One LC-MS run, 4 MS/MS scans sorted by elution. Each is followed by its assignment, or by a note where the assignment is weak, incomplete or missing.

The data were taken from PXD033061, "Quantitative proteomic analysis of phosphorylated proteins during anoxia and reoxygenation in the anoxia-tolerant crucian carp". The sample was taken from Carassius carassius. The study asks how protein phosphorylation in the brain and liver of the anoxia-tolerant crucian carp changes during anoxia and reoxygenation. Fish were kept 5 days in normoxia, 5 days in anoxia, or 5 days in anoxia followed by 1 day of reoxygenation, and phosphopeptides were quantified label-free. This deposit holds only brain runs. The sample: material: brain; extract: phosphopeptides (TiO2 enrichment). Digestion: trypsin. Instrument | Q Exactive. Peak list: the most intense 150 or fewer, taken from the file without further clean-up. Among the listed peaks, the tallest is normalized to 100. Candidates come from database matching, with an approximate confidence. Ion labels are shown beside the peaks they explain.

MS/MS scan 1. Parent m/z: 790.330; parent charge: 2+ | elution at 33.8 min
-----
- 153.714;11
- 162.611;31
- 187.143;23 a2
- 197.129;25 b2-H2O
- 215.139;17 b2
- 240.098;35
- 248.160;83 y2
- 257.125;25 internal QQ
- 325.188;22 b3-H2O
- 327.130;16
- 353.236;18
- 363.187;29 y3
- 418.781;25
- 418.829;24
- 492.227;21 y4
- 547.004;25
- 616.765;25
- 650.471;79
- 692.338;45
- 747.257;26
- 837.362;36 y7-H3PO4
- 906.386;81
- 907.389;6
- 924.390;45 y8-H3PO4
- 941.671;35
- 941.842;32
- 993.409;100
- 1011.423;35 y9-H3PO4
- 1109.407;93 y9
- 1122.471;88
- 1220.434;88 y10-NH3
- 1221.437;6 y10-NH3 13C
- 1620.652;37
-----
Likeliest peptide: LTQQSSS(ph)FEEDTK - 0.95
PTMs: phosphorylation on S7; Intensity explained: 43%; Precursor neutral mass: 1578.645 Da; Residues whose order the peaks leave open: L1-T2, S5-E9, T12-K13

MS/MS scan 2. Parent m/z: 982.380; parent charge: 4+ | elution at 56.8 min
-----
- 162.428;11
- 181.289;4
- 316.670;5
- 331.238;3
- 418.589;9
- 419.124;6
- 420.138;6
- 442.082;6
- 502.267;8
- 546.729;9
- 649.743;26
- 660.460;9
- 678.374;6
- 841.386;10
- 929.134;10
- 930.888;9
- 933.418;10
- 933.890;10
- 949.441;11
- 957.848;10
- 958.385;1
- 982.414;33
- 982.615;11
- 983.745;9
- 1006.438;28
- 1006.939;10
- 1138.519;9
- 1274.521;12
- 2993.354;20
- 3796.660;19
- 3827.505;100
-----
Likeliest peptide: no reliable match
Precursor neutral mass: 3925.491 Da

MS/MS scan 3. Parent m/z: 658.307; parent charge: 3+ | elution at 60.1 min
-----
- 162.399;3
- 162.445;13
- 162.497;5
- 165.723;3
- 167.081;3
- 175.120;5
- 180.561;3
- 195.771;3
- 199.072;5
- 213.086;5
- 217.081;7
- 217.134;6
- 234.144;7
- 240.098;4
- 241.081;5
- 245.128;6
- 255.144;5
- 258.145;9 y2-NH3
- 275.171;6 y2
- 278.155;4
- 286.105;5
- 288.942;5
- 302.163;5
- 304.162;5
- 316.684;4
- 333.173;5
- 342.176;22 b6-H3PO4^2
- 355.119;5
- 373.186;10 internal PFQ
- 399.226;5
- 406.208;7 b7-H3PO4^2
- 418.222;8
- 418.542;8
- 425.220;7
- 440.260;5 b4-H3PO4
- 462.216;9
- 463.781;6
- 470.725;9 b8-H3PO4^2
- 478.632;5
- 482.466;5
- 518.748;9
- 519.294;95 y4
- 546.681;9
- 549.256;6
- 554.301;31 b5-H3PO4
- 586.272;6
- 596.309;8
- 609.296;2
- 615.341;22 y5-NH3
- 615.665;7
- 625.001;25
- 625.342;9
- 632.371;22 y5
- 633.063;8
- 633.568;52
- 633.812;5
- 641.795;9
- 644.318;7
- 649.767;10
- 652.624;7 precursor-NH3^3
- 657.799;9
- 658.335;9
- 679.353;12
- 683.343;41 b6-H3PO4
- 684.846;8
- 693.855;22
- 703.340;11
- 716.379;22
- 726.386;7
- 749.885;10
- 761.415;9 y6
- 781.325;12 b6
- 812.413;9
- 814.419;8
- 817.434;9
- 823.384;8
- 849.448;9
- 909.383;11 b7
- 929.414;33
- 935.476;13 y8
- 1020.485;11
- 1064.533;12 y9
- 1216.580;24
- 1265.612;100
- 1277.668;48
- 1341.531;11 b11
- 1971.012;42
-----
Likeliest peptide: RTIS(ph)NEQESSELPFQK - 0.75; alternatively RT(ph)ISNEQESSELPFQK - 0.25
Precursor neutral mass: 1971.899 Da

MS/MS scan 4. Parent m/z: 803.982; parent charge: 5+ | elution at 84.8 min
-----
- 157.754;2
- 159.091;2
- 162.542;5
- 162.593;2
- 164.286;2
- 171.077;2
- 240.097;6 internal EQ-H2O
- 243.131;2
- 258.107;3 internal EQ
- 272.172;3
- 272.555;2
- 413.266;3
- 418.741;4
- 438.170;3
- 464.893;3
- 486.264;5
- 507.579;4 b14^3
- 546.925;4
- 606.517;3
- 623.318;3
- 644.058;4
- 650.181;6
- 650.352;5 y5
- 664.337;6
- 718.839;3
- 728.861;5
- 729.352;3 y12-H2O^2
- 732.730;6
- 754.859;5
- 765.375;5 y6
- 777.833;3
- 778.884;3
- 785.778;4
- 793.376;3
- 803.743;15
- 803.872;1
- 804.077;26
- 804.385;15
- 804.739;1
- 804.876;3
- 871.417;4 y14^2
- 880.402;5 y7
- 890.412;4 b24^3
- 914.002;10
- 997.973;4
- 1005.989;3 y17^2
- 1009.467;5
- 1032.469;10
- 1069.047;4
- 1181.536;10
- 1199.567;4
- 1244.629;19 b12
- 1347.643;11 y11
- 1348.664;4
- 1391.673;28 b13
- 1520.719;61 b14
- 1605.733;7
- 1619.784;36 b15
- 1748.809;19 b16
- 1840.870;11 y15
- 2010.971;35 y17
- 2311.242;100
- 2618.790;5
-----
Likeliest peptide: AGSLHKHELAEAM(ox)EVEQEGLVEHQPLEQDDLNFEK - 0.90
PTMs: oxidation on M13; Intensity explained: 45%; Precursor neutral mass: 4014.874 Da; Residues whose order the peaks leave open: A1-A12, Q17-E18, G19-L20, E22-Q24, P25-Q28, L31-K35